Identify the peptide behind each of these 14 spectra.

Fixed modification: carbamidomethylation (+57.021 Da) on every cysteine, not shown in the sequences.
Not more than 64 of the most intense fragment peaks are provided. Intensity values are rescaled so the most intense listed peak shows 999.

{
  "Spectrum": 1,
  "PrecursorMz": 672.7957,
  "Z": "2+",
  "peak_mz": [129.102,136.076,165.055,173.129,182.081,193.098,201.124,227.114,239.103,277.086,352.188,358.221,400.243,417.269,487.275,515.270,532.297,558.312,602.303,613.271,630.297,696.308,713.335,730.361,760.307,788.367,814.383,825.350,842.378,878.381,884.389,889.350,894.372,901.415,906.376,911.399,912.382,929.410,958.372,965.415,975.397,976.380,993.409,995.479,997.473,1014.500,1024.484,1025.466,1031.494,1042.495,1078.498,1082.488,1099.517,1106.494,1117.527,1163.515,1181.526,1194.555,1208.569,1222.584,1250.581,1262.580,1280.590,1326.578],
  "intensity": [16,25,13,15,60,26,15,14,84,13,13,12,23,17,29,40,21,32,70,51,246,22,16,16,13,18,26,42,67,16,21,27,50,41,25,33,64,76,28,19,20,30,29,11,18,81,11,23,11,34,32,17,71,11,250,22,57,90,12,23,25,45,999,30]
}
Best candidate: SRRDDM(+15.99)ESLGY 99%
Specificity: one end was not made by the enzyme
Order not fixed by the main ion series: S1-R3, M6-E7
Marked peaks:
* 182.08 = y1
* 239.10 = y2
* 352.19 = y3
* 400.24 = b3
* 515.27 = b4
* 630.30 = b5
* 906.38 = b7
* 993.41 = b8
* 1106.49 = b9
* 1163.52 = b10
* 227.11 = b2-NH3
* 613.27 = b5-NH3
* 713.34 = b6-CH4SO
* 760.31 = b6-NH3
* 842.38 = b7-CH4SO
* 889.35 = b7-NH3
* 929.41 = b8-CH4SO
* 975.40 = b8-H2O
* 976.38 = b8-NH3
* 1042.50 = b9-CH4SO
* 1099.52 = b10-CH4SO
* 487.28 = a4
* 602.30 = a5
* 878.38 = a7
* 965.42 = a8
* 1078.50 = a9
* 136.08 = immonium Y

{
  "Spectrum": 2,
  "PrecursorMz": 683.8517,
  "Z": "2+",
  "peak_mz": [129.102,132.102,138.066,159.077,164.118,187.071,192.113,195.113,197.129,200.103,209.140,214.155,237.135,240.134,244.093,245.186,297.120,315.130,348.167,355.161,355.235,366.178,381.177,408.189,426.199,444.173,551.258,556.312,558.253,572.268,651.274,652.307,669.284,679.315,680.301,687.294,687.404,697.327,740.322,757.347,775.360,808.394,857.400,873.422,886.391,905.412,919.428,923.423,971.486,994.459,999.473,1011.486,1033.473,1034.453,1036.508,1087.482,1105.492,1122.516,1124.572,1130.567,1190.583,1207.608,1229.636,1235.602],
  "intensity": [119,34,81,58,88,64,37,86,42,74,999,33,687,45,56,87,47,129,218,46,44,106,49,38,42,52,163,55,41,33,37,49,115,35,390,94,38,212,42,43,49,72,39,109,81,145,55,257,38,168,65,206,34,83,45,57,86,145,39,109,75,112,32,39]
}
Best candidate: HVEANEKDAQLL 99%
Specificity: one end was not made by the enzyme
Order not fixed by the main ion series: A4-N5
Marked peaks:
* 132.10 = y1
* 245.19 = y2
* 687.40 = y6
* 1130.57 = y10
* 1229.64 = y11
* 237.14 = b2
* 366.18 = b3
* 551.26 = b5
* 680.30 = b6
* 808.39 = b7
* 923.42 = b8
* 994.46 = b9
* 1122.52 = b10
* 1235.60 = b11
* 355.24 = y3-H2O
* 348.17 = b3-H2O
* 905.41 = b8-H2O
* 1105.49 = b10-NH3
* 209.14 = a2
* 652.31 = a6
* 1207.61 = a11
* 159.08 = internal-DA-CO
* 187.07 = internal-DA
* 200.10 = internal-AQ
* 244.09 = internal-NE
* 297.12 = internal-EAN-H2O
* 315.13 = internal-EAN
* 444.17 = internal-EANE

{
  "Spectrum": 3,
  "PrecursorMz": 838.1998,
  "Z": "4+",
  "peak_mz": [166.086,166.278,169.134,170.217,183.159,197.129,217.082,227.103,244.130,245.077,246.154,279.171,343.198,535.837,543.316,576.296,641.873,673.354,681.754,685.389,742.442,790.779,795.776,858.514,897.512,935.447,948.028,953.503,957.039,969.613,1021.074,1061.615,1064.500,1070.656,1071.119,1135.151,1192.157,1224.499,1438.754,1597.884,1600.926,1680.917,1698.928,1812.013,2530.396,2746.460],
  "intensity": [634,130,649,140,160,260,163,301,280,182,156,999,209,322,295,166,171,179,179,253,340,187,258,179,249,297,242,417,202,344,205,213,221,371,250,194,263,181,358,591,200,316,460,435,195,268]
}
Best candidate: KDVSIAKKVTPDSIDTITKVQDFTDEPVLF 99%
Specificity: one end was not made by the enzyme
Order not fixed by the main ion series: K1-D2, S4-I5, A6-K7, K8-V9, P11-D12, I14-D15, V20-D22, T24-D25, E26-V28
Marked peaks:
* 166.09 = y1
* 279.17 = y2
* 244.13 = b2
* 343.20 = b3
* 543.32 = b5
* 742.44 = b7
* 969.61 = b9
* 1070.66 = b10
* 535.84 = b10²⁺
* 641.87 = b12²⁺
* 685.39 = b13²⁺
* 1597.88 = b15
* 1698.93 = b16
* 1812.01 = b17
* 957.04 = b18²⁺
* 1021.07 = b19²⁺
* 1192.16 = b22²⁺
* 2530.40 = b23
* 2746.46 = b25
* 1064.50 = y9-H2O
* 227.10 = b2-NH3
* 1680.92 = b16-H2O
* 897.51 = b17-H2O²⁺
* 948.03 = b18-H2O²⁺
* 1061.62 = b20-H2O²⁺
* 169.13 = internal-PV-CO
* 197.13 = internal-PV
* 217.08 = internal-DT
* 245.08 = internal-DE

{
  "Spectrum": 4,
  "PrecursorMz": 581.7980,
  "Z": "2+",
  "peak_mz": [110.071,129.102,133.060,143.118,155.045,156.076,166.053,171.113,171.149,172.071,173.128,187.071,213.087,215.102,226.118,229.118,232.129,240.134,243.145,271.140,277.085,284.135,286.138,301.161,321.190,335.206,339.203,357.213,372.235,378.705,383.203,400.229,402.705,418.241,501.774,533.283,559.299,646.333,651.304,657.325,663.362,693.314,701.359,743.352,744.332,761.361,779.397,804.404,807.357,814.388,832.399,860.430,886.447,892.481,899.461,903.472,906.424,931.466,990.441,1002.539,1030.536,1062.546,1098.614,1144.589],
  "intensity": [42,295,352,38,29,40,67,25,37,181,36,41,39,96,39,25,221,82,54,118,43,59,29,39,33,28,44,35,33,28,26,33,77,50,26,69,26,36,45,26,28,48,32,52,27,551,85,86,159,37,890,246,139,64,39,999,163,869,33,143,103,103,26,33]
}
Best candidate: KRETMDAVVN 99%
Specificity: one end was not made by the enzyme
Order not fixed by the main ion series: K1-M5
Marked peaks:
* 133.06 = y1
* 232.13 = y2
* 646.33 = b5
* 761.36 = b6
* 832.40 = b7
* 931.47 = b8
* 1030.54 = b9
* 215.10 = y2-NH3
* 743.35 = b6-H2O
* 744.33 = b6-NH3
* 814.39 = b7-H2O
* 804.40 = a7
* 903.47 = a8
* 1002.54 = a9
* 143.12 = internal-AV-CO
* 171.11 = internal-AV
* 187.07 = internal-DA
* 286.14 = internal-DAV

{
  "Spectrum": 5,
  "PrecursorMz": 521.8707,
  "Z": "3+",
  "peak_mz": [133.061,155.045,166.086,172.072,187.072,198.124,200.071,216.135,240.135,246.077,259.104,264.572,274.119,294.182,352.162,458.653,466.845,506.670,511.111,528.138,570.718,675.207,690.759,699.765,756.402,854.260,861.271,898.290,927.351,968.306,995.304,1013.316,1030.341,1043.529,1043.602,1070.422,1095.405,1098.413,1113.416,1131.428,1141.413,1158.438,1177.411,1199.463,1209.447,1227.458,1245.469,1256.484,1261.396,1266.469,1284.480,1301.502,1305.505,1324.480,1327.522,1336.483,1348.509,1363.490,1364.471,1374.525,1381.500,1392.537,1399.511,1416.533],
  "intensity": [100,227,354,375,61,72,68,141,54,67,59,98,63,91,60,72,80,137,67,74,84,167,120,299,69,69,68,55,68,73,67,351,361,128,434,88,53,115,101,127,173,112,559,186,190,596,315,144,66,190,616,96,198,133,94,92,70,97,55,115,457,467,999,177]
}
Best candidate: GNSKGTSAGEGGGEGNF with a calcium ion in place of two protons (+37.947 Da) (unlocalised) 90%
Marked peaks:
* 166.09 = y1
* 861.27 = y9
* 1177.41 = y13
* 1305.51 = y14
* 1392.54 = y15
* 172.07 = b2
* 259.10 = b3
* 927.35 = b10
* 1098.41 = b13
* 1227.46 = b14
* 1284.48 = b15
* 699.77 = b16²⁺
* 1374.53 = y15-H2O
* 155.05 = b2-NH3
* 1209.45 = b14-H2O
* 1266.47 = b15-H2O
* 1381.50 = b16-NH3
* 690.76 = b16-H2O²⁺
* 1070.42 = a13
* 1199.46 = a14
* 1256.48 = a15
* 187.07 = internal-GE
* 198.12 = internal-SK-H2O
* 216.14 = internal-SK

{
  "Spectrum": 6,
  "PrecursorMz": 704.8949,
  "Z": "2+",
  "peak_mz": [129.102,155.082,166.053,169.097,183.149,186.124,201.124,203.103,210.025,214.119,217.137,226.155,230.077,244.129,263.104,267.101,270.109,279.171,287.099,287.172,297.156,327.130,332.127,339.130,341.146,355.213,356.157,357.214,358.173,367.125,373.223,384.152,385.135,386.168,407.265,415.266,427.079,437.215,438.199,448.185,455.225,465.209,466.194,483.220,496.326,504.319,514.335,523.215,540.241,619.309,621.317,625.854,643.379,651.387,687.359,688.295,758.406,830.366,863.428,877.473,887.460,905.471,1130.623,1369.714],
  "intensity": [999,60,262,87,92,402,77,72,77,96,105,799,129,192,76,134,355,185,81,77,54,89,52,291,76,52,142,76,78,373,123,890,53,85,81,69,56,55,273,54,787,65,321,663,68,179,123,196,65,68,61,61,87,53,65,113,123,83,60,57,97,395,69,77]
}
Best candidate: TGKKVEDFPKFL 90%
Specificity: one end was not made by the enzyme
Order not fixed by the main ion series: T1-K3, F11-L12
Marked peaks:
* 279.17 = y2
* 407.27 = y3
* 504.32 = y4
* 651.39 = y5
* 287.17 = b3
* 415.27 = b4
* 514.34 = b5
* 643.38 = b6
* 758.41 = b7
* 905.47 = b8
* 1130.62 = b10
* 496.33 = b5-H2O
* 887.46 = b8-H2O
* 877.47 = a8

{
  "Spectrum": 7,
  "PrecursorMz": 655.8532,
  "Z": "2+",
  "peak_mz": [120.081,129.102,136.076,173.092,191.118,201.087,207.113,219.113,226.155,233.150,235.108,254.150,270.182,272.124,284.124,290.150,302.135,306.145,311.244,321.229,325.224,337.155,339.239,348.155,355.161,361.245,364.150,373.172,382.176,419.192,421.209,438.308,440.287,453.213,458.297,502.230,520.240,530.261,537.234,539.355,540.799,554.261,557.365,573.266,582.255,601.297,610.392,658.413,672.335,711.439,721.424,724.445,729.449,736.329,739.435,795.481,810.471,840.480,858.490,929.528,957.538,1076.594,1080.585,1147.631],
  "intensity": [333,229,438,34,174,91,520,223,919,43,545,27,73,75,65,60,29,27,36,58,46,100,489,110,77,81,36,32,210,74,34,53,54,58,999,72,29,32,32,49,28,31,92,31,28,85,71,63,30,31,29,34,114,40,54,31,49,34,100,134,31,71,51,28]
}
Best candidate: YAFAEATVPKIT 99%
Specificity: one end was not made by the enzyme
Order not fixed by the main ion series: I11-T12
Marked peaks:
* 233.15 = y2
* 361.25 = y3
* 458.30 = y4
* 557.37 = y5
* 658.41 = y6
* 729.45 = y7
* 858.49 = y8
* 929.53 = y9
* 1076.59 = y10
* 1147.63 = y11
* 235.11 = b2
* 382.18 = b3
* 453.21 = b4
* 582.26 = b5
* 440.29 = y4-H2O
* 539.36 = y5-H2O
* 711.44 = y7-H2O
* 840.48 = y8-H2O
* 736.33 = b7-H2O
* 207.11 = a2
* 554.26 = a5
* 173.09 = internal-AT
* 191.12 = internal-AF-CO
* 201.09 = internal-AE
* 219.11 = internal-AF
* 226.16 = internal-PK
* 272.12 = internal-AEA
* 284.12 = internal-EAT-H2O
* 290.15 = internal-AFA
* 302.14 = internal-EAT
* 325.22 = internal-VPK
* 339.24 = internal-PKI
* 348.16 = internal-FAE
* 373.17 = internal-AEAT
* 419.19 = internal-AFAE
* 438.31 = internal-VPKI
* 120.08 = immonium F
* 136.08 = immonium Y

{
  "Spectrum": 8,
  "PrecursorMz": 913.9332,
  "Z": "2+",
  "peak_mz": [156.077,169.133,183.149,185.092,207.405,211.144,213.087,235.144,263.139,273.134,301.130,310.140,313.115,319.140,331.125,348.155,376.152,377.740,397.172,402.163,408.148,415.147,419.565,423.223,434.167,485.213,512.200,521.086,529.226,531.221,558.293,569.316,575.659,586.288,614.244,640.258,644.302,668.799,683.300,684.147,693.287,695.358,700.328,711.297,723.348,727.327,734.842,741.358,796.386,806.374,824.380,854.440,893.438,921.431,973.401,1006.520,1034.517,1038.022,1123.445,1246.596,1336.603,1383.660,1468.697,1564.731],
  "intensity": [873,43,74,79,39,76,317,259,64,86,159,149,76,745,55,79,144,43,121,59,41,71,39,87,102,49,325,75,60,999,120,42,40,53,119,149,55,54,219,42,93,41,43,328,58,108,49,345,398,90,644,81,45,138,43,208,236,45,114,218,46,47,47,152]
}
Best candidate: YVPPDSDQALPLPDYH 99%
Specificity: one end was not made by the enzyme
Order not fixed by the main ion series: Y1-V2, P3-A9
Marked peaks:
* 156.08 = y1
* 319.14 = y2
* 434.17 = y3
* 531.22 = y4
* 644.30 = y5
* 741.36 = y6
* 854.44 = y7
* 1564.73 = y14
* 263.14 = b2
* 301.13 = y2-H2O
* 723.35 = y6-H2O
* 235.14 = a2
* 310.14 = internal-PPD
* 313.12 = internal-SDQ-H2O
* 331.13 = internal-SDQ
* 376.15 = internal-PDY
* 397.17 = internal-PPDS
* 402.16 = internal-SDQA
* 415.15 = internal-PDSD
* 423.22 = internal-PLPD
* 512.20 = internal-PPDSD
* 586.29 = internal-PLPDY
* 614.24 = internal-PDSDQA
* 640.26 = internal-PPDSDQ

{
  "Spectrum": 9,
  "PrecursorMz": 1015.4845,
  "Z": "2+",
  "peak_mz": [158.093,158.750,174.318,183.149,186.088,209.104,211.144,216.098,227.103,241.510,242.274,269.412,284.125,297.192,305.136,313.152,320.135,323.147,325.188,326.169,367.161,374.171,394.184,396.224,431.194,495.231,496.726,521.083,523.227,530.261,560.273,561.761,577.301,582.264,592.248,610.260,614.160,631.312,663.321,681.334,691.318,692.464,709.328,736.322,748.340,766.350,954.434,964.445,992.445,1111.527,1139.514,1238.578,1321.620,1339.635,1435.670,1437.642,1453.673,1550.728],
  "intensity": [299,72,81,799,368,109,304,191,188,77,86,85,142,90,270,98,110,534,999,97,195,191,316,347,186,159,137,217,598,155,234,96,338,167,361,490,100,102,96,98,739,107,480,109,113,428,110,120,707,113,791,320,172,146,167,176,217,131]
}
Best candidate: NAHAESVGPEFVTNPINAY 99%
Specificity: one end was not made by the enzyme
Order not fixed by the main ion series: N1-A2, P9-E10, N17-Y19
Marked peaks:
* 367.16 = y3
* 577.30 = y5
* 186.09 = b2
* 323.15 = b3
* 394.18 = b4
* 523.23 = b5
* 610.26 = b6
* 709.33 = b7
* 766.35 = b8
* 992.45 = b10
* 496.73 = b10²⁺
* 1139.51 = b11
* 1238.58 = b12
* 1339.64 = b13
* 1453.67 = b14
* 1550.73 = b15
* 560.27 = y5-NH3
* 305.14 = b3-H2O
* 592.25 = b6-H2O
* 691.32 = b7-H2O
* 748.34 = b8-H2O
* 1435.67 = b14-H2O
* 158.09 = a2
* 495.23 = a5
* 582.26 = a6
* 681.33 = a7
* 964.45 = a10
* 183.15 = internal-PI-CO
* 209.10 = internal-AH
* 211.14 = internal-PI
* 216.10 = internal-TN
* 227.10 = internal-PE
* 284.13 = internal-GPE
* 313.15 = internal-TNP
* 325.19 = internal-NPI
* 374.17 = internal-PEF
* 396.22 = internal-PINA
* 431.19 = internal-GPEF

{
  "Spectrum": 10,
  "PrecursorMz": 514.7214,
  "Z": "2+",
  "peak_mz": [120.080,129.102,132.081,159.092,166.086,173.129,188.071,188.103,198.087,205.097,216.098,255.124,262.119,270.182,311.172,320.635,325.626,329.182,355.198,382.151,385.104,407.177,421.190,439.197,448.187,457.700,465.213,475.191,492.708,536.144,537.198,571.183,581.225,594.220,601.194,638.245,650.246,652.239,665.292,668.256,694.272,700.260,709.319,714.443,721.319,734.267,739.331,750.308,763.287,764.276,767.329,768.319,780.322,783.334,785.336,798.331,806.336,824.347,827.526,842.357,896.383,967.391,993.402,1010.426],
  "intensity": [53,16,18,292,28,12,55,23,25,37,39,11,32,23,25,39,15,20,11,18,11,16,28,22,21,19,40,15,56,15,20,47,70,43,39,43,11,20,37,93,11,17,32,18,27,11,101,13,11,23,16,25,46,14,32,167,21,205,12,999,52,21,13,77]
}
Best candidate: NTIVDSVGW with a calcium ion in place of two protons (+37.947 Da); the site is not settled 90%
Marked peaks:
* 205.10 = y1
* 262.12 = y2
* 601.19 = y5
* 700.26 = y6
* 216.10 = b2
* 329.18 = b3
* 581.23 = b5
* 668.26 = b6
* 767.33 = b7
* 824.35 = b8
* 896.38 = y8-H2O
* 198.09 = b2-H2O
* 311.17 = b3-H2O
* 650.25 = b6-H2O
* 806.34 = b8-H2O
* 188.10 = a2
* 739.33 = a7
* 159.09 = immonium W

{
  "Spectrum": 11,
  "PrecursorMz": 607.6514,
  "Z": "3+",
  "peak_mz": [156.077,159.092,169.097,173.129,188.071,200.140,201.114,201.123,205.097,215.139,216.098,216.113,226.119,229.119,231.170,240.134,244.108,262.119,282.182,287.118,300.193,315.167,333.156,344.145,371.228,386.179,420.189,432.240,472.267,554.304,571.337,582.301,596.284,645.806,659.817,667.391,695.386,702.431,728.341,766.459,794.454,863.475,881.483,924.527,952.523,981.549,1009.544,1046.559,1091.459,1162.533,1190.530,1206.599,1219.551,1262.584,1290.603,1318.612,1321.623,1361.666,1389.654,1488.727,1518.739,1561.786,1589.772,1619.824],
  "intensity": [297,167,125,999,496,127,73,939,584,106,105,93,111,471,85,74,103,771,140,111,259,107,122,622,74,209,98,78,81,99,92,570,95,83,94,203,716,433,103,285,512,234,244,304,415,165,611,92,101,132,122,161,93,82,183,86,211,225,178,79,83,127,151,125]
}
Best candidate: SLVAKDCSEQPRFAVL as its M+1 isotope 99%
Order not fixed by the main ion series: S1-L2, S8-Q10, P11-F13, V15-L16
Marked peaks:
* 231.17 = y2
* 702.43 = y6
* 1046.56 = y9
* 1206.60 = y10
* 1321.62 = y11
* 1619.82 = y14
* 201.12 = b2
* 300.19 = b3
* 371.23 = b4
* 1518.74 = b13
* 1589.77 = b14
* 282.18 = b3-H2O
* 173.13 = a2
* 1561.79 = a14
* 315.17 = internal-AKD
* 472.27 = internal-PRFA
* 571.34 = internal-PRFAV

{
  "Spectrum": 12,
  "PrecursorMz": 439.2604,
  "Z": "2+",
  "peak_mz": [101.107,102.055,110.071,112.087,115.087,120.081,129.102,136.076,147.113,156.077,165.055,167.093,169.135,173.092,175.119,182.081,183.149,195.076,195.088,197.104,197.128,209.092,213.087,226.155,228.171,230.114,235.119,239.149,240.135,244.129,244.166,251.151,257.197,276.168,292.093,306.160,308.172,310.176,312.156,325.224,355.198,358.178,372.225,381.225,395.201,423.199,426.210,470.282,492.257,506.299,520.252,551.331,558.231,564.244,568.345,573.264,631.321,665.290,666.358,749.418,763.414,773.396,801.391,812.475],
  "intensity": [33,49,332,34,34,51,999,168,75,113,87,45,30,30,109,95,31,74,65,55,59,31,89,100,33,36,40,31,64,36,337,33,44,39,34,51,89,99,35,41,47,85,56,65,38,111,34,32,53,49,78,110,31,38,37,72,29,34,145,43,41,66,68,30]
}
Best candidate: KKDPVKY 85%
Specificity: one end was not made by the enzyme
Order not fixed by the main ion series: P4-V5
Marked peaks:
* 182.08 = y1
* 310.18 = y2
* 506.30 = y4
* 749.42 = y6
* 257.20 = b2
* 372.23 = b3
* 568.35 = b5
* 355.20 = b3-NH3
* 101.11 = a1
* 136.08 = immonium Y

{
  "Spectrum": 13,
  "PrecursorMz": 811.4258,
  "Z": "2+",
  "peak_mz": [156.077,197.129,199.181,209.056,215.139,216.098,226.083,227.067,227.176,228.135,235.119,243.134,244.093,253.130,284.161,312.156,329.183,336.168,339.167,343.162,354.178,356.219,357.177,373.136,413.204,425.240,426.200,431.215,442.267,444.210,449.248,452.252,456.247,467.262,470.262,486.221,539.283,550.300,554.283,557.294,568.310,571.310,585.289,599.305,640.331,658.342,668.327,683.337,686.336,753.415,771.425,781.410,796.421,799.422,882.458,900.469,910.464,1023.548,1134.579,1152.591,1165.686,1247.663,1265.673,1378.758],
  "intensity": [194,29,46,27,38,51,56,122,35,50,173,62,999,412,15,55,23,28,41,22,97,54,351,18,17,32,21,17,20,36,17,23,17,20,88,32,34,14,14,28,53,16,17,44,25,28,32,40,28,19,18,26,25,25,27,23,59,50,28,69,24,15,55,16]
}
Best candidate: DQIIEINLDTLTPH 99%
Specificity: one end was not made by the enzyme
Order not fixed by the main ion series: D1-Q2
Marked peaks:
* 156.08 = y1
* 253.13 = y2
* 354.18 = y3
* 467.26 = y4
* 568.31 = y5
* 683.34 = y6
* 796.42 = y7
* 910.46 = y8
* 1023.55 = y9
* 1152.59 = y10
* 1265.67 = y11
* 1378.76 = y12
* 244.09 = b2
* 357.18 = b3
* 470.26 = b4
* 599.31 = b5
* 235.12 = y2-H2O
* 336.17 = y3-H2O
* 449.25 = y4-H2O
* 550.30 = y5-H2O
* 1134.58 = y10-H2O
* 1247.66 = y11-H2O
* 226.08 = b2-H2O
* 227.07 = b2-NH3
* 339.17 = b3-H2O
* 452.25 = b4-H2O
* 216.10 = a2
* 329.18 = a3
* 442.27 = a4
* 571.31 = a5
* 197.13 = internal-TL-H2O
* 199.18 = internal-II-CO
* 215.14 = internal-TL
* 227.18 = internal-II
* 228.14 = internal-IN
* 243.13 = internal-IE
* 343.16 = internal-NLD
* 356.22 = internal-IIE
* 431.22 = internal-DTLT
* 444.21 = internal-NLDT
* 456.25 = internal-INLD

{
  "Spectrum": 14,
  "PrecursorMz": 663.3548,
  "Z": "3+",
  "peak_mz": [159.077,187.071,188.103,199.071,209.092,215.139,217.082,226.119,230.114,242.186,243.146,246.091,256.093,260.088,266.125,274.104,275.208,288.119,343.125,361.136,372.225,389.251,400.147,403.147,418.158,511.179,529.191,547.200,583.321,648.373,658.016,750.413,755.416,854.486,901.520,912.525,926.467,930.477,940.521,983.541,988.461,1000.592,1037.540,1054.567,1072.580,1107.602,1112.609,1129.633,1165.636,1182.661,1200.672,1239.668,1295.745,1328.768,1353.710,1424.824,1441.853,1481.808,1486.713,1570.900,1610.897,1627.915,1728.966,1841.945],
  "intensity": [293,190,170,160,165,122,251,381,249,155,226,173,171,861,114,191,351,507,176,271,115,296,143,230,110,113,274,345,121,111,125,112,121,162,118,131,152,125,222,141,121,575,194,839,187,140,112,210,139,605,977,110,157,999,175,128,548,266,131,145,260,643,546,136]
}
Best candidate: SGDTGEIKAEVRDQINKK 90%
Specificity: one end was not made by the enzyme
Order not fixed by the main ion series: S1-D3, R12-Q14
Marked peaks:
* 275.21 = y2
* 389.25 = y3
* 901.52 = y7
* 1000.59 = y8
* 1129.63 = y9
* 1200.67 = y10
* 1328.77 = y11
* 1441.85 = y12
* 1570.90 = y13
* 1627.92 = y14
* 1728.97 = y15
* 260.09 = b3
* 361.14 = b4
* 418.16 = b5
* 547.20 = b6
* 988.46 = b10
* 1486.71 = b14
* 1841.95 = b17
* 372.23 = y3-NH3
* 1112.61 = y9-NH3
* 1182.66 = y10-H2O
* 1424.82 = y12-NH3
* 1610.90 = y14-NH3
* 343.13 = b4-H2O
* 400.15 = b5-H2O
* 529.19 = b6-H2O
* 159.08 = internal-TG
* 187.07 = internal-GE
* 199.07 = internal-DT-H2O
* 217.08 = internal-DT
* 242.19 = internal-IK
* 243.15 = internal-NK
* 256.09 = internal-GDT-H2O
* 274.10 = internal-GDT
* 288.12 = internal-TGE
* 403.15 = internal-DTGE

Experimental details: The sample was sourced from Caenorhabditis elegans. Proteins were subjected to digestion with chymotrypsin.